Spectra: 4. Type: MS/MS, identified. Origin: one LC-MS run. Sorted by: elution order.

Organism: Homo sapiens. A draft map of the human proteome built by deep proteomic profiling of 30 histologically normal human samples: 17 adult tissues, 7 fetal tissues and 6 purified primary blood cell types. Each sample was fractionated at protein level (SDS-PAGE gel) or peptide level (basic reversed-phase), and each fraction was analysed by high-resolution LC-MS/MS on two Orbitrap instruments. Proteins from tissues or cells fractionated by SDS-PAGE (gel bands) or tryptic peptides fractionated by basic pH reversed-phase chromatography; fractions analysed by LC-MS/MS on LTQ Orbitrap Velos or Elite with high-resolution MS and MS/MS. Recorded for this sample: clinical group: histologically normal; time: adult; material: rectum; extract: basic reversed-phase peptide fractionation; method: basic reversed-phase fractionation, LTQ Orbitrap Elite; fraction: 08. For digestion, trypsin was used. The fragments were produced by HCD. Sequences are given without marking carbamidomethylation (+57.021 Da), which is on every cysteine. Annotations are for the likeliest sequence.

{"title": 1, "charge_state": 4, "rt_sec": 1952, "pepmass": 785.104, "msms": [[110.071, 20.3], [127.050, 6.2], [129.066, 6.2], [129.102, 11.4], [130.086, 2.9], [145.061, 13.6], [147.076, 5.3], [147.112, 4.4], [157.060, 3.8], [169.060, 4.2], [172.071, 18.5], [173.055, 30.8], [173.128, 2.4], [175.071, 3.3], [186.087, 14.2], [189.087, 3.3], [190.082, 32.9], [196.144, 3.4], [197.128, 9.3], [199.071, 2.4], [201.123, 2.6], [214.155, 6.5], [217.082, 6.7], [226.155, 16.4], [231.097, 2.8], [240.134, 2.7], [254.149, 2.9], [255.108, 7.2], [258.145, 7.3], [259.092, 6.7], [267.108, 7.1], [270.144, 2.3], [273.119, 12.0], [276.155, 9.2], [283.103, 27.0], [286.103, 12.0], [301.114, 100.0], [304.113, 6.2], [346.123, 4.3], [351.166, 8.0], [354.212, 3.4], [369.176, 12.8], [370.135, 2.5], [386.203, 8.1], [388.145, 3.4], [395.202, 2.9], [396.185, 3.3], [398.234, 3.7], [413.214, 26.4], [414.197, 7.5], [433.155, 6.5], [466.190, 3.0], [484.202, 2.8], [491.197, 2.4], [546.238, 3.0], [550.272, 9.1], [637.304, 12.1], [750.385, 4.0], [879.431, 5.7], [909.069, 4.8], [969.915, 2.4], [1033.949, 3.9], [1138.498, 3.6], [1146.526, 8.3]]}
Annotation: 147.112 is y1, 276.155 is y2, 413.214 is y3, 550.272 is y4, 637.304 is y5, 750.385 is y6, 879.431 is y7, 969.915 is y16++, 1033.949 is y17++, 1146.526 is y19++, 173.055 is b2, 301.114 is b3, 414.197 is b4, 909.069 is b24+++, 129.102 is y1-H2O, 130.086 is y1-NH3, 258.145 is y2-H2O, 395.202 is y3-H2O, 283.103 is b3-H2O, 396.185 is b4-H2O, 484.202 is b5-NH3, 145.061 is a2, 273.119 is a3, 386.203 is a4, 147.076 is int. SS-CO, 157.060 is int. SS-H2O, 173.128 is int. IS-CO, 175.071 is int. SS, 186.087 is int. GQ, 189.087 is int. SE-CO, 199.071 is int. SE-H2O, 201.123 is int. IS, 217.082 is int. SE, 226.155 is int. PK, 231.097 is int. EE-CO, 259.092 is int. EE, 267.108 is int. HE, 286.103 is int. SSE-H2O, 304.113 is int. SSE, 346.123 is int. SEE, 354.212 is int. PKQ, 388.145 is int. QGSD, 433.155 is int. SSEE, 491.197 is int. SHHE, 110.071 is immonium H
Candidate: N[Deamidated]GQISSEEPKQEEEREQGSDEISHHEK
Probability: 85%
Runners-up: NGQ[Deamidated]ISSEEPKQEEEREQGSDEISHHEK (15%)
The site of the modification is ambiguous.
Modified residues: deamidation on N1
Molecular formula: C126H197N39O55
Order not fixed by the main ion series: N1-G2, S5-E8, P9-K10, E12-D20

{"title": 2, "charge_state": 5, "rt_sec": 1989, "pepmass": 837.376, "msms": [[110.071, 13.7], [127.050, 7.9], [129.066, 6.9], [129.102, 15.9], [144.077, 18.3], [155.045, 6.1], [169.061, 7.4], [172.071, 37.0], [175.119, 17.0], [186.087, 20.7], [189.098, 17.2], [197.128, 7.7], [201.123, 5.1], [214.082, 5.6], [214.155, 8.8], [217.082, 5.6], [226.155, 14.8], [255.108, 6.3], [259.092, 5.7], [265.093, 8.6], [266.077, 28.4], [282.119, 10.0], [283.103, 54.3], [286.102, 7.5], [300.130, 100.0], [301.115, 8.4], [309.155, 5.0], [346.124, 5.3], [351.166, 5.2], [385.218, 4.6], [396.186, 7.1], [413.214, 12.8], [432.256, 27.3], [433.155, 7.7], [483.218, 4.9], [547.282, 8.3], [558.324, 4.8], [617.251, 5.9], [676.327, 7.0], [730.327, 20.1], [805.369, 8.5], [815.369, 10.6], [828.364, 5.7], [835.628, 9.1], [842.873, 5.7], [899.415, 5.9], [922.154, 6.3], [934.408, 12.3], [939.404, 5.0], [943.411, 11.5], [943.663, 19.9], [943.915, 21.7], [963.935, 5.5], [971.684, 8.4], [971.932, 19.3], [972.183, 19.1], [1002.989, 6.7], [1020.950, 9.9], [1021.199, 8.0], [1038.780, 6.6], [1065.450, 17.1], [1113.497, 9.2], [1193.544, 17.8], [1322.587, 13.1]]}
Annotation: 175.119 is y1, 432.256 is y3, 547.282 is y4, 676.327 is y5, 805.369 is y6, 934.408 is y7, 1065.450 is y8, 1193.544 is y9, 1322.587 is y10, 730.327 is y11++, 1020.950 is y16++, 1113.497 is y27+++, 172.071 is b2, 300.130 is b3, 413.214 is b4, 155.045 is b2-NH3, 282.119 is b3-H2O, 283.103 is b3-NH3, 396.186 is b4-NH3, 483.218 is b5-NH3, 144.077 is a2, 385.218 is a4, 186.087 is int. GQ, 201.123 is int. IS, 217.082 is int. SE, 226.155 is int. PK, 259.092 is int. EE, 346.124 is int. SEE, 433.155 is int. SSEE, 110.071 is immonium H
Candidate: NGQISSEEPKQEEEREQGSDEISHHEKMEEEDKER
Probability: 90%
Modified residues: none
Molecular formula: C167H264N52O72S
Order not fixed by the main ion series: N1-G2, S5-E8, P9-S19, D20-H24, K33-E34

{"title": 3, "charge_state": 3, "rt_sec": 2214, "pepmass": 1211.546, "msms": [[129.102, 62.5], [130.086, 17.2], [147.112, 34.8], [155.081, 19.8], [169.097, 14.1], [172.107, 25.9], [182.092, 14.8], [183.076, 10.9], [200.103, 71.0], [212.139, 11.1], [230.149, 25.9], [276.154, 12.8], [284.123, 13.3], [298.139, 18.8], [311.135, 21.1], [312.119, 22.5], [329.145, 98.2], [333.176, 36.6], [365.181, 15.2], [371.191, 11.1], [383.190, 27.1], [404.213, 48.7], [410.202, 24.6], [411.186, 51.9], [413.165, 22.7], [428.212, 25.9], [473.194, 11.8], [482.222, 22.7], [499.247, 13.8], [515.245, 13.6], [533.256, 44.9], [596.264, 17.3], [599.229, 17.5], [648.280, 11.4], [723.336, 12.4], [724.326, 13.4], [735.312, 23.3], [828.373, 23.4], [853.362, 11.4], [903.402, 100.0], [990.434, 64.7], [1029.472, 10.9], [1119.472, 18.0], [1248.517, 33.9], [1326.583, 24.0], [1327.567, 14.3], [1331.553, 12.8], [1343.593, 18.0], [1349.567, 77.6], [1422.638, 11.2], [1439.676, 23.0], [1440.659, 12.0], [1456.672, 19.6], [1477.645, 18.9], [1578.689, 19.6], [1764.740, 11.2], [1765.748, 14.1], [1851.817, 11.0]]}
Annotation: 147.112 is y1, 276.154 is y2, 333.176 is y3, 404.213 is y4, 533.256 is y5, 648.280 is y6, 735.312 is y7, 903.402 is y9, 990.434 is y10, 1119.472 is y11, 1248.517 is y12, 1349.567 is y13, 1477.645 is y14, 200.103 is b2, 329.145 is b3, 428.212 is b4, 499.247 is b5, 1343.593 is b12, 1456.672 is b13, 129.102 is y1-H2O, 130.086 is y1-NH3, 515.245 is y5-H2O, 1331.553 is y13-H2O, 182.092 is b2-H2O, 183.076 is b2-NH3, 311.135 is b3-H2O, 312.119 is b3-NH3, 410.202 is b4-H2O, 411.186 is b4-NH3, 482.222 is b5-NH3, 596.264 is b6-NH3, 723.336 is b7-H2O, 724.326 is b7-NH3, 853.362 is b8-NH3, 1326.583 is b12-NH3, 1851.817 is b17-NH3, 1440.659 is b27-H2O++, 172.107 is a2, 169.097 is int. PA, 212.139 is int. TK-H2O, 230.149 is int. TK, 298.139 is int. PAE, 371.191 is int. AEVA, 413.165 is int. PAEN[Deamidated], 473.194 is int. NQET, 599.229 is int. PAEN[Deamidated]GE
Candidate: QAEVANQETKEDLPAEN[Deamidated]GETKTEESPASDEAGEK
Probability: 98%
Modified residues: deamidation on N17
Molecular formula: C147H234N40O67
Order not fixed by the main ion series: Q1-A2, N6-D12, P14-T20, P26-A27

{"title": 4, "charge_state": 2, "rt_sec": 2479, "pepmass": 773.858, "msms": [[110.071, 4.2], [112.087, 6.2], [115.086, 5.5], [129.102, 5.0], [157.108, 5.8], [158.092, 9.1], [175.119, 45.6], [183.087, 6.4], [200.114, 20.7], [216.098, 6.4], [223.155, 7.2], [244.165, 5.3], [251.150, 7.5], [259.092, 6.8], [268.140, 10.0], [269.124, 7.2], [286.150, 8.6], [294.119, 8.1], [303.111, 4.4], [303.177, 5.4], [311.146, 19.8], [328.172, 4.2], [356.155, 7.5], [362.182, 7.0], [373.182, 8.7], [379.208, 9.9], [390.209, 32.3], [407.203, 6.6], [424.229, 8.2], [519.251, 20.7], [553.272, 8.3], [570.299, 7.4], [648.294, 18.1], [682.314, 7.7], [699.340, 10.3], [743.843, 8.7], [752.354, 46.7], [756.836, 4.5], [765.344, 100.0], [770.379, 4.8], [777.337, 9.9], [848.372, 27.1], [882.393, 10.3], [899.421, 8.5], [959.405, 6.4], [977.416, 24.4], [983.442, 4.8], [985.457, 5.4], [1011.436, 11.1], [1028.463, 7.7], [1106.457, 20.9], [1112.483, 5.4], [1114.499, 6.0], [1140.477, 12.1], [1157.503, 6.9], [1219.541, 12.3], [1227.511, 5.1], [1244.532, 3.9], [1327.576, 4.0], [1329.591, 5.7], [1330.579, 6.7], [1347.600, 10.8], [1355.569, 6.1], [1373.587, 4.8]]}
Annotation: 175.119 is y1, 303.177 is y2, 390.209 is y3, 519.251 is y4, 648.294 is y5, 777.337 is y6, 848.372 is y7, 977.416 is y8, 1106.457 is y9, 1219.541 is y10, 1347.600 is y11, 200.114 is b1, 328.172 is b2, 570.299 is b4, 699.340 is b5, 770.379 is b6, 899.421 is b7, 1028.463 is b8, 1157.503 is b9, 1244.532 is b10, 157.108 is y1-H2O, 158.092 is y1-NH3, 286.150 is y2-NH3, 373.182 is y3-NH3, 959.405 is y8-H2O, 1329.591 is y11-H2O, 1330.579 is y11-NH3, 311.146 is b2-NH3, 424.229 is b3-NH3, 553.272 is b4-NH3, 682.314 is b5-NH3, 882.393 is b7-NH3, 1011.436 is b8-NH3, 1140.477 is b9-NH3, 1227.511 is b10-NH3, 1355.569 is b11-NH3, 765.344 is parent-NH3++, 216.098 is int. SQ, 259.092 is int. EE, 112.087 is immonium R-NH3
Candidate: [Carbamyl]-RQLEEAEEESQR
Probability: 99%
Modified residues: carbamylation on the N-terminus
Molecular formula: C60H99N21O27
Order not fixed by the main ion series: none